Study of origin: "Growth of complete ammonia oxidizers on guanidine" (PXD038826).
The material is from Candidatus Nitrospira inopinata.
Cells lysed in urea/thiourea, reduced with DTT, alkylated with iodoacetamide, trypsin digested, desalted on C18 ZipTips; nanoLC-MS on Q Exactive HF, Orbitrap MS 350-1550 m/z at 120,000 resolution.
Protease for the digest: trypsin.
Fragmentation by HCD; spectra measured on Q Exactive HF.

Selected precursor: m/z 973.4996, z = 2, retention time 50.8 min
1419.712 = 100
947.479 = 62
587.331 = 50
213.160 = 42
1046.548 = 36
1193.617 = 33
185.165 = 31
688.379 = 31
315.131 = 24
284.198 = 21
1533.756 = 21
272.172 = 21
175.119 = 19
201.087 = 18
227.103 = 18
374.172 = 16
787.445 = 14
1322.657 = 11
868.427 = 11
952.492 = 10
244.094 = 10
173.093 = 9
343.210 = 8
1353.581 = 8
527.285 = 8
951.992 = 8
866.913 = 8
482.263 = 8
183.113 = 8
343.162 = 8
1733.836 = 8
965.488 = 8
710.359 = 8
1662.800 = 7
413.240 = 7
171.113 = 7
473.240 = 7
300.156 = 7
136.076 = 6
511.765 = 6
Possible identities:
1) IVAENPEFVC[Carbamidomethyl]VTPFAPR [99%]
Modified residues: carbamidomethylation on C10
Error: +4.0 ppm
Matched intensity: 88%
Bond coverage: 14 of 16
Annotation:
y12	1419.712
y8	947.479
y5	587.331
b2	213.160
y9	1046.548
y10	1193.617
a2	185.165
y6	688.379
internal-AEN	315.131
b3	284.198
y13	1533.756
y2	272.172
y1	175.119
internal-AE	201.087
internal-PE	227.103
internal-PEF	374.172
y7	787.445
y11	1322.657
internal-EN	244.094
internal-AE-CO	173.093
y3	343.210
b5	527.285
y15	1733.836
y12^2	710.359
y14	1662.800
b4	413.240
internal-VA	171.113
internal-PEFV	473.240
internal-VAE	300.156